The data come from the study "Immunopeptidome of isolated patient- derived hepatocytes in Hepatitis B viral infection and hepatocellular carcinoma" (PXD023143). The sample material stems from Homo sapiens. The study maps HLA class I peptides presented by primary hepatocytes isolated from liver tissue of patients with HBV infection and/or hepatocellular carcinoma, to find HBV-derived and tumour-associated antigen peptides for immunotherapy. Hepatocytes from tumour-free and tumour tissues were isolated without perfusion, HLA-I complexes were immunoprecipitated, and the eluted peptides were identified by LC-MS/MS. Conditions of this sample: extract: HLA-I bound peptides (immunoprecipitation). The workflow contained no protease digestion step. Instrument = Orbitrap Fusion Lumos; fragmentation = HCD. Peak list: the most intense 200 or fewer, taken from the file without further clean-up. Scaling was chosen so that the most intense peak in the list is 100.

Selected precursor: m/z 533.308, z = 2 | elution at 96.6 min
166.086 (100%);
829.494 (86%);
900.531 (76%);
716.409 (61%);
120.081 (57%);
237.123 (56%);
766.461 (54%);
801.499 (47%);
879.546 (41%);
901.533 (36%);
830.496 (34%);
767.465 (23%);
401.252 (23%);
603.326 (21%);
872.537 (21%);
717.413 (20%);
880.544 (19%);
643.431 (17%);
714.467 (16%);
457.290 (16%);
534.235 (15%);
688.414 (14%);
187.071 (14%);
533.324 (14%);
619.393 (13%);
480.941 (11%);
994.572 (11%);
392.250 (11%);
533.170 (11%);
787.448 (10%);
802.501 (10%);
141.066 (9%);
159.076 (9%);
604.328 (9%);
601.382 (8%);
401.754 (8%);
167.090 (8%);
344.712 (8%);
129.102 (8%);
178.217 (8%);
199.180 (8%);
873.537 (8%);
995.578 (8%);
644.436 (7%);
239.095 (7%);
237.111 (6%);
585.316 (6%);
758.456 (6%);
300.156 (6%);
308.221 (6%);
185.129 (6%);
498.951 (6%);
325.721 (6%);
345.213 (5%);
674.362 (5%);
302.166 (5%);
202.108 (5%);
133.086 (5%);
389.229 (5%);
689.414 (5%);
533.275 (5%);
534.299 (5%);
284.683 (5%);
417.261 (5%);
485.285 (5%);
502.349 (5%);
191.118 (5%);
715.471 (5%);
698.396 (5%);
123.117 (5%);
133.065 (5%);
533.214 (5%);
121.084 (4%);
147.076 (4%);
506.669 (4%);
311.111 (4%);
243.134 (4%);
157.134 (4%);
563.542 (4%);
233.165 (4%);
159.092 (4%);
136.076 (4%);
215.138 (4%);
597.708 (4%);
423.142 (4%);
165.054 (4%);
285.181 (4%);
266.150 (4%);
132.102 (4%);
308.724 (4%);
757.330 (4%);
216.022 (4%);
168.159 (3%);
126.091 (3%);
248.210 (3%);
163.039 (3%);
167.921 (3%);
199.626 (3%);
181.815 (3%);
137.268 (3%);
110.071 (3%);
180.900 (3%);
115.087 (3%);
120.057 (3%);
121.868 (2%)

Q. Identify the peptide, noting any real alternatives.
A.
1) ADLFRLIAF: 0.99

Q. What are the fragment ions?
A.
120.081 → imm(F)
121.084 → imm(F) 13C
157.134 → internal IA-CO
159.076 → a2
166.086 → y1
167.090 → y1 13C
185.129 → internal IA
187.071 → b2
237.123 → y2
300.156 → b3
302.166 → b5++
417.261 → internal LFR
585.316 → b5-H2O
603.326 → b5
604.328 → b5 13C
619.393 → y5
688.414 → a6
689.414 → a6 13C
698.396 → b6-H2O
716.409 → b6
717.413 → b6 13C
766.461 → y6
767.465 → y6 13C
801.499 → a7
802.501 → a7 13C
829.494 → b7
830.496 → b7 13C
872.537 → a8
873.537 → a8 13C
879.546 → y7
880.544 → y7 13C
900.531 → b8
901.533 → b8 13C
994.572 → y8
995.578 → y8 13C

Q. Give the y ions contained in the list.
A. y1, y2, y5, y6, y7 and y8.

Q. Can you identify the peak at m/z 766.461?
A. The peak at m/z 766.461 belongs to y6, i.e. the last 6 residues (FRLIAF), charge 1+.

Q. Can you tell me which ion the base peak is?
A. The ion observed at m/z 166.086 is y1. It represents the last residue (F), charge 1+.

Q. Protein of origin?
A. Ras and Rab interactor 2 (RIN2, Q8WYP3), residues 166 to 174.